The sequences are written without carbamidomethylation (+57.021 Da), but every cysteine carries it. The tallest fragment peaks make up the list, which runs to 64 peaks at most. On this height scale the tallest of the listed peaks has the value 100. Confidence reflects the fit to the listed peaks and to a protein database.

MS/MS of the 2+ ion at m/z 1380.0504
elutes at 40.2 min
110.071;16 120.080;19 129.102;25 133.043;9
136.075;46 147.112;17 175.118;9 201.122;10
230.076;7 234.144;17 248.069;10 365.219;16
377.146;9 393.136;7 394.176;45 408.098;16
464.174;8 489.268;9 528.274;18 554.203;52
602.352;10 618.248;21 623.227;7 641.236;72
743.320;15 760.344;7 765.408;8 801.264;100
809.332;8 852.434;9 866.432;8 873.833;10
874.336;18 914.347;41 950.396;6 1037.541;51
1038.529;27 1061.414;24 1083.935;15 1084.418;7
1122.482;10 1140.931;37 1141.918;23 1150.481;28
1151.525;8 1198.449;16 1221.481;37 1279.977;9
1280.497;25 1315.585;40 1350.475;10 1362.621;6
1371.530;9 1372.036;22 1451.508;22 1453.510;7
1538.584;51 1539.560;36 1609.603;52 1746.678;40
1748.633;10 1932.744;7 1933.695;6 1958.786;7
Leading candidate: VTYN(deam)NFSWHASTECFLCSCCSK
Est. probability: 60%
Competing matches: VTYNN(deam)FSWHASTECFLCSCCSK (confidence 35%)
The peaks do not settle the modification site.
Source protein: Testin (TES, Q9UGI8); Protein positions: 375-396; Protein's organism: Homo sapiens; Neutral mass: 2758.086 Da
Assignments (top candidate): 110.07 is immonium H; 120.08 is immonium F; 129.10 is y_1-H2O; 133.04 is immonium C(cam); 136.08 is immonium Y; 147.11 is y_1; 201.12 is b_2; 230.08 is N(deam)N internal; 234.14 is y_2; 248.07 is CS internal; 377.15 is y_3-NH3; 393.14 is YN(deam)N internal; 394.18 is y_3; 408.10 is CSC internal; 464.17 is N(deam)NFS internal; 554.20 is y_4; 623.23 is y_5-H2O; 641.24 is y_5; 801.26 is y_6; 809.33 is b_7-H2O; 873.83 is y_14^2; 874.34 is y_14^2+i; 914.35 is y_7; 1061.41 is y_8; 1083.94 is y_17^2; 1140.93 is y_18^2; 1150.48 is b_9; 1198.45 is y_19^2; 1279.98 is y_20^2; 1350.48 is y_10; 1371.53 is prec-NH3^2; 1372.04 is prec-NH3^2+i; 1451.51 is y_11; 1538.58 is y_12; 1609.60 is y_13; 1746.68 is y_14; 1932.74 is y_15

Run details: Organism: Homo sapiens. The sample: run type: fraction series; strain: MHCC97H; material: cells; health: hepatocellular carcinoma; method: Q Exactive, data-dependent LC-MS/MS. Fragment ions were generated by HCD.